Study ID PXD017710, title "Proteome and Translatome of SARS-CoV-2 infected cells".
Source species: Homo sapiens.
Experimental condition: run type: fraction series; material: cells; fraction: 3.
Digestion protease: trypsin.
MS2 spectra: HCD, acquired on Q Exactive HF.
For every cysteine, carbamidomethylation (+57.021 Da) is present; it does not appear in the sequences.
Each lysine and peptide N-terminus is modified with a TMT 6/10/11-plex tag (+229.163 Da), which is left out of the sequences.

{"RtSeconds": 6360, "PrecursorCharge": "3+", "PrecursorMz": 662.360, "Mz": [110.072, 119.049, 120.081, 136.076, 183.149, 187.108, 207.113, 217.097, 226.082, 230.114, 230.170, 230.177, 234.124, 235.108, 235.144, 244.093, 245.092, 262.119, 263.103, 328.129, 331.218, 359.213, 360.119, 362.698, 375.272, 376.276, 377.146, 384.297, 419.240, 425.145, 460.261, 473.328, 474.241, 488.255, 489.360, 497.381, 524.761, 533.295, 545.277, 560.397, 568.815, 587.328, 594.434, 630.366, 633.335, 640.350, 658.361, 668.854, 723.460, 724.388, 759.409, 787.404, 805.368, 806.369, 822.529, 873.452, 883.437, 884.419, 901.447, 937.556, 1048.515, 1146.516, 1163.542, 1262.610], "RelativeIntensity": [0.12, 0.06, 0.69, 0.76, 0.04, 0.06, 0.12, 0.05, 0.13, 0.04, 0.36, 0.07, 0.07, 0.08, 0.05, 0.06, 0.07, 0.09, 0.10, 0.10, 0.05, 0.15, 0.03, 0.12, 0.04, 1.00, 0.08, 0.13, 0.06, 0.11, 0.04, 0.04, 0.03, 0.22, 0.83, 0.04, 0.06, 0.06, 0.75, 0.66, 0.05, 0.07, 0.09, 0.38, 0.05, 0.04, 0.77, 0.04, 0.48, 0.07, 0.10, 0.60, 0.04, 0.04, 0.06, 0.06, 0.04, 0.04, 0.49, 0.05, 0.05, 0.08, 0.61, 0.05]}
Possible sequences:
1) EEGIENFDVYAIK [99%]
Mods: only the fixed ones
Formula: C85[13C]8H143N17[15N]2O28
Explained intensity: 85%
Taxon: Homo sapiens
Order not shown by the fragments: none
Assigned peaks:
* 376.276 = y1
* 489.360 = y2
* 658.361 = b4
* 136.076 = immonium Y
* 545.277 = b3
* 120.081 = immonium F
* 560.397 = y3
* 1163.542 = b8
* 787.404 = b5
* 901.447 = b6
* 723.460 = y4
* 630.366 = a4
* 230.170 = whole tag
* 488.255 = b2
* 359.213 = b1
* 226.082 = int(EN-H2O)
* 207.113 = int(YA-CO)
* 263.103 = int(FD)
* 759.409 = a5
* 262.119 = int(NF)
* 1146.516 = b8-NH3
* 235.108 = int(YA)
* 377.146 = int(NFD)
* 234.124 = int(NF-CO)
* 822.529 = y5
* 873.452 = a6
* 244.093 = int(EN)
* 1048.515 = b7
* 937.556 = y6
* 331.218 = a1
* 1262.610 = b9
* 460.261 = a2
* 640.350 = b4-H2O
* 884.419 = b6-NH3
* 883.437 = b6-H2O